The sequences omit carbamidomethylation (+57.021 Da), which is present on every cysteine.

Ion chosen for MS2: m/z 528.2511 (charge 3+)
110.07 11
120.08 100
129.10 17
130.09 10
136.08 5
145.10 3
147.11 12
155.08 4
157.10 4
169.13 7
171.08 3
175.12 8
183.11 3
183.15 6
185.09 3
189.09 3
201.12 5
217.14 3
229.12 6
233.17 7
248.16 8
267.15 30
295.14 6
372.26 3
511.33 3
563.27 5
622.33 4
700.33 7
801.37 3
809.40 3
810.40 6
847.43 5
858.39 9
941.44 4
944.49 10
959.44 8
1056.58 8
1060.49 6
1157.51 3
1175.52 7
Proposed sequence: FFIDTTGTHADETK [firm]
Mass error: +0.2 ppm; Share of listed intensity explained: 72%; Bonds covered: 10 of 13; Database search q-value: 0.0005; Observed mass: 1581.731 Da; Cleavage: one end was not made by the enzyme; Order not shown by the fragments: A10-E12
Labelled peaks:
y1	147.11
y2	248.16
y5	563.27
y6	700.33
y7	801.37
y8	858.39
y9	959.44
y10	1060.49
y11	1175.52
b2	295.14
y1-H2O	129.10
y1-NH3	130.09
y9-H2O	941.44
y11-H2O	1157.51
a2	267.15
int(ID-CO)	201.12
int(ID)	229.12
H immonium	110.07
F immonium	120.08

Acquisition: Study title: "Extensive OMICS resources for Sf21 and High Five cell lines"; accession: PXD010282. Organisms in this study: Spodoptera frugiperda and Trichoplusia ni. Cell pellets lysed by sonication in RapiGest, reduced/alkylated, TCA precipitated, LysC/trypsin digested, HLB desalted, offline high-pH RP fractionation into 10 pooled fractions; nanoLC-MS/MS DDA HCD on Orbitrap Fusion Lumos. Conditions of this sample: strain: Sf21; material: cells; extract: tryptic peptides, high pH reversed-phase prefractionated; method: MaxQuant Andromeda peak list, HCD FTMS. Enzyme used for proteolysis: trypsin. Where isotope peaks gave a fragment's charge, it was converted to its singly charged m/z.